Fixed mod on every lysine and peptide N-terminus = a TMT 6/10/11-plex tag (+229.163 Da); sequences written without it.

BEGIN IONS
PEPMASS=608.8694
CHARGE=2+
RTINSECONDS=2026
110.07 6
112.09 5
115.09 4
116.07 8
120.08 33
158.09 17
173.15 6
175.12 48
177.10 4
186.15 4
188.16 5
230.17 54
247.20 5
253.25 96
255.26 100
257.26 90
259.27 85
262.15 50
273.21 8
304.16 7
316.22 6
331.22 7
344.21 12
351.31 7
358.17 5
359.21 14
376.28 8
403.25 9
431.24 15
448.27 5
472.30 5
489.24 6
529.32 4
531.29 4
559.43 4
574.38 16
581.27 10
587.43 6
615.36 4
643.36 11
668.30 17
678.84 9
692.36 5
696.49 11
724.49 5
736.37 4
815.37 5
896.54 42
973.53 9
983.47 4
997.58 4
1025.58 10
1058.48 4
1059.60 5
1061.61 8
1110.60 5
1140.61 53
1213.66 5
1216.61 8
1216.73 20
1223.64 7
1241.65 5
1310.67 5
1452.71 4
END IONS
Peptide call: ELGNPTK [90%]
Theoretical neutral mass: 1215.7229 Da
Error: +1.1 ppm
Explained intensity: 14%
Backbone bonds with an ion: 5 of 6
Order not fixed by the main ion series: P5-T6
Ions assigned:
376.28 → y1
574.38 → y3
359.21 → b1
472.30 → b2
529.32 → b3
643.36 → b4
331.22 → a1
615.36 → a4
1216.73 → precursor
230.17 → intact tag
Further peaks fit a co-eluting peptide: KHGDEDTNNM[Oxidation]FSGFDSR, charge 4, m/z 608.54; its peaks: y1 175.12, y2 262.15, y5 581.27, y6 668.30, b2 724.49, y7 815.37, b4 896.54, b5 1025.58, b6 1140.61, b7 1241.65

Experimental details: Biological source: Lathyrus oleraceus subsp. oleraceus. The sample: material: seed protein isolate. The peptides result from digestion with trypsin. The data come from Q Exactive.